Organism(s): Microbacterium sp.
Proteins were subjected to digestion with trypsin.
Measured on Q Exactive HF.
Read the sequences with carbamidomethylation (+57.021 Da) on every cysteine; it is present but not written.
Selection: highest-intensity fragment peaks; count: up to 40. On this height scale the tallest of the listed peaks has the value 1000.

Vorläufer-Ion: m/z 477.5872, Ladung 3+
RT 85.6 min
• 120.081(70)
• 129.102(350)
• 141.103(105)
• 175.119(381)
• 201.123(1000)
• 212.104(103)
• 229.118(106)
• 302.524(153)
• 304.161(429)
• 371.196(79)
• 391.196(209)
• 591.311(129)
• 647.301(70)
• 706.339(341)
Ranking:
1) QLEQLLDSLSER [very high, 99%]
Modifications: none | Formula: C60H103N17O23 | Calculated monoisotopic mass: 1429.7413 Da | Explained intensity: 76% | Protein: RNA polymerase sigma factor (NMQ05_08380, A0ACD4BAZ8) | Position in protein: 343-354 | Residues the ladder does not order: Q1-E3, Q4-L6, S8-L9
Assigned peaks: y1 = 175.119 | y2 = 304.161 | y3 = 391.196 | y5 = 591.311 | y6 = 706.339 | b3 = 371.196 | internal SL = 201.123 | internal LD = 229.118